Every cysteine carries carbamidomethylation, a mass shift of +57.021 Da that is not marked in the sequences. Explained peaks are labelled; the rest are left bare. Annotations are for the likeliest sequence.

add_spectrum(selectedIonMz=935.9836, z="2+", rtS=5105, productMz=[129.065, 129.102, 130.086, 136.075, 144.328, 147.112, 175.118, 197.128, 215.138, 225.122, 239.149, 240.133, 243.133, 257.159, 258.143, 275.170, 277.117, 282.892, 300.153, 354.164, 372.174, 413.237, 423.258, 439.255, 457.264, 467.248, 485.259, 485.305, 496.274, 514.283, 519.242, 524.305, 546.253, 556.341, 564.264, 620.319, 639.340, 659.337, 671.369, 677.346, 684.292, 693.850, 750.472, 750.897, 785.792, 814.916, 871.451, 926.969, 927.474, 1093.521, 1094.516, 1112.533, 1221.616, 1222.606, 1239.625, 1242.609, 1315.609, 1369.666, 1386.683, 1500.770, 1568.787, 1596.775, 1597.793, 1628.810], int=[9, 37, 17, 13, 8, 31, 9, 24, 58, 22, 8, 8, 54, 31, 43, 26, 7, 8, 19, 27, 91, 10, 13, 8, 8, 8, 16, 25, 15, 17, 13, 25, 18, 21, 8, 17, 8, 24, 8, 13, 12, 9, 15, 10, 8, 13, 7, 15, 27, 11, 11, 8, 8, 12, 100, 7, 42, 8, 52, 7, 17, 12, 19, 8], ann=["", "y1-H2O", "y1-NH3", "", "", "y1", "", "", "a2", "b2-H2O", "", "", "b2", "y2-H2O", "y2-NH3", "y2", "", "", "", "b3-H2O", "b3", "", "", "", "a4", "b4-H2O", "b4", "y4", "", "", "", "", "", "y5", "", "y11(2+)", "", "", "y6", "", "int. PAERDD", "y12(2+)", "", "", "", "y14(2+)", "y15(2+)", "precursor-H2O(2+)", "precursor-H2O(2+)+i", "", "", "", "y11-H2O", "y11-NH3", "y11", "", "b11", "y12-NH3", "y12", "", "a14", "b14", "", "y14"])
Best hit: EIEIFPAERDDAPIQK
Estimated confidence: 0.99
Elemental formula: C83H131N21O28 | Monoisotopic mass: 1869.9472 Da | Precursor mass error: +2.9 ppm | Intensity explained: 70% | Bond coverage: 10 of 15 | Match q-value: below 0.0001 | Species: Sparus aurata | Precursor neutral mass: 1869.953 Da | Order not shown by the fragments: P6-D10, P13-I14

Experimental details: The sample was obtained from Sparus aurata. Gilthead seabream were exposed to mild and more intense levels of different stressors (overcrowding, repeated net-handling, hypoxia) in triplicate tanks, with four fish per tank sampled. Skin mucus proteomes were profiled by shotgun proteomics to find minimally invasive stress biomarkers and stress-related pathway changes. Experimental condition: material: skin mucus; treatment: hypoxia. Proteins were cut into peptides with trypsin. Spectra from Q Exactive.